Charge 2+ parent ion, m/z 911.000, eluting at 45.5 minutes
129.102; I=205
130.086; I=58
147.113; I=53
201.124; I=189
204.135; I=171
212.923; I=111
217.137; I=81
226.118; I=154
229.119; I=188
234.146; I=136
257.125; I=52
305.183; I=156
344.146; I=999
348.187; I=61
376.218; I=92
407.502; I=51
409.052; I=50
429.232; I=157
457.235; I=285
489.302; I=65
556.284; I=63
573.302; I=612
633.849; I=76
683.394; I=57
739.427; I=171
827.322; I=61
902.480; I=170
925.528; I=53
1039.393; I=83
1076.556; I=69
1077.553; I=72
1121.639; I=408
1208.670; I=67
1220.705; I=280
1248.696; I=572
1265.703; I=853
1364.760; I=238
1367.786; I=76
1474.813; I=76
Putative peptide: DLDLVGSPVRPVPQNSK, confident, 99%
PTMs: none; Elemental formula: C79H133N23O26; Monoisotopic mass: 1819.9792 Da; Matched intensity: 81%; Bonds covered: 11 of 16; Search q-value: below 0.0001; Source protein: Glycosyl transferase, group 2 family protein (BruAb1_0945, Q57DH5); Neutral mass: 1819.985 Da; Order not fixed by the main ion series: D1-L2, P8-V9, R10-V12, P13-Q14
Ion assignments: y1-H2O at 129.10; y1-NH3 at 130.09; y1 at 147.11; a2 at 201.12; int PQ at 226.12; b2 at 229.12; y2 at 234.15; b3 at 344.15; y3 at 348.19; a4 at 429.23; b4 at 457.24; y5-NH3 at 556.28; y5 at 573.30; y14++ at 739.43; p-NH3++ at 902.48; y8 at 925.53; y10 at 1121.64; y11 at 1208.67; a12 at 1220.71; b12 at 1248.70; y12 at 1265.70; y13 at 1364.76

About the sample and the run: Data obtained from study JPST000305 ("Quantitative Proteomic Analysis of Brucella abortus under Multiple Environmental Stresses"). Species sampled: Brucella abortus. Conditions of this sample: strain: 104-M; material: cells. The protein sample was treated with trypsin for digestion. Spectra were acquired on Q Exactive.